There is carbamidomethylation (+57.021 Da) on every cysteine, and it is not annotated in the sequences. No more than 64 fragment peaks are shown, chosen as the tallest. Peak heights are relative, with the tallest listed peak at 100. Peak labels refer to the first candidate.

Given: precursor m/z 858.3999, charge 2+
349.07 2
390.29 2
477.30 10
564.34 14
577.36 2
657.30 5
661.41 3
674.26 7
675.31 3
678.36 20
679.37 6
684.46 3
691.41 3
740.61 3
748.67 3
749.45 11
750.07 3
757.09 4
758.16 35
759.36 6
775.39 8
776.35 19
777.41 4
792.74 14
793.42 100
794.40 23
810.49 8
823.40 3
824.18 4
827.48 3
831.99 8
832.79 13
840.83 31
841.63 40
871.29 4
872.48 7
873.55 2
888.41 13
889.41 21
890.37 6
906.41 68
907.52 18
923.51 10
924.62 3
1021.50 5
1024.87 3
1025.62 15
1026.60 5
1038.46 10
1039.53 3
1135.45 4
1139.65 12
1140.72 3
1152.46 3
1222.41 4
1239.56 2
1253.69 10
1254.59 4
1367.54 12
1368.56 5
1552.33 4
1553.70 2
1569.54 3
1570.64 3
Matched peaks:
| m/z | ion |
|---|---|
| 684.46 | y6 |
| 1025.62 | y9 +LID |
| 1139.65 | y10 +N |
| 1253.69 | y11 +N |
| 1367.54 | y12 +N |
| 758.16 | y13++ +F |
| 349.07 | b3 +SNF |
| 577.36 | b5 +NN |
| 691.41 | b6 +N |
| 674.26 | b6-NH3 |
| 776.35 | a7 |
| 675.31 | b6-NH3 M+1 |
| 1026.60 | y9 M+1 |
| 1140.72 | y10 M+1 |
| 1254.59 | y11 M+1 |
| 1368.56 | y12 M+1 |
Possible sequences: {"SNFNNNLIDNSSQDK(+6.02)": "possible"}
Measured neutral mass: 1714.785 Da

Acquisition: Organism of origin: Saccharomyces cerevisiae. Experimental condition: material: mother cells; treatment: alpha-factor synchronization; time: one cell cycle after G1 release; fraction: fraction 3. Enzymatic digestion was performed using trypsin. Analysis was carried out on LTQ Orbitrap. Low-resolution MS/MS; allow 0.5 m/z on fragment masses.